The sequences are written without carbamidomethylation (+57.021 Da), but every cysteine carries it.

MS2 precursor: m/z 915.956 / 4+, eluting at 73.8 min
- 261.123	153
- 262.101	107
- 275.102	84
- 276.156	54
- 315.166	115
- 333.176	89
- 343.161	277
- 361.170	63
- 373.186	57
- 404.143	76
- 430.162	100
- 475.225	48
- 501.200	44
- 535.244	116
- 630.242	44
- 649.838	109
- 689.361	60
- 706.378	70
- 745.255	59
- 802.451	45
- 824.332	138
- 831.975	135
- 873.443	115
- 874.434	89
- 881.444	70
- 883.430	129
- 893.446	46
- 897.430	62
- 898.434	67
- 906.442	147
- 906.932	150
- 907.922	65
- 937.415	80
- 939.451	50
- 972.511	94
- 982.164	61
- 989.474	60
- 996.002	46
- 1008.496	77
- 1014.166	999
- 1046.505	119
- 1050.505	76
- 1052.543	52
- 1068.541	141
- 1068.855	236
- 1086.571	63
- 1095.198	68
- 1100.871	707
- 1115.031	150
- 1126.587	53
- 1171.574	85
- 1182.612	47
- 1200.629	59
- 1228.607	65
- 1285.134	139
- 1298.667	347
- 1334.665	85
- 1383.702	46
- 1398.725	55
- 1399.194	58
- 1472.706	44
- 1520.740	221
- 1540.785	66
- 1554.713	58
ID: SSSVPYPFQVNLLHNSEGRQEQILLSSDSASDR, probability 90%
PTMs: none | Explained intensity: 52% | Measured neutral mass: 3659.795 Da
Fragment matches: 261.123: internal PY; 262.101: b3; 333.176: a4; 343.161: b4-H2O; 361.170: b4; 373.186: internal PFQ; 535.244: y5; 824.332: y8; 881.444: y16 2+; 937.415: y9; 989.474: y18 2+; 1014.166: y27 3+; 1046.505: y19 2+; 1050.505: y10; 1068.541: y28 3+; 1100.871: y29 3+; 1115.031: y20 2+; 1171.574: y21 2+; 1285.134: y23 2+; 1334.665: y24 2+; 1520.740: y27 2+

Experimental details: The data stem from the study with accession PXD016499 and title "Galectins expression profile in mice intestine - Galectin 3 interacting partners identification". Sample source (organism): Mus musculus. Sample details: strain: C57BL/6; material: jejunum enterocytes. Proteolysis was carried out with trypsin. Fragmentation: HCD.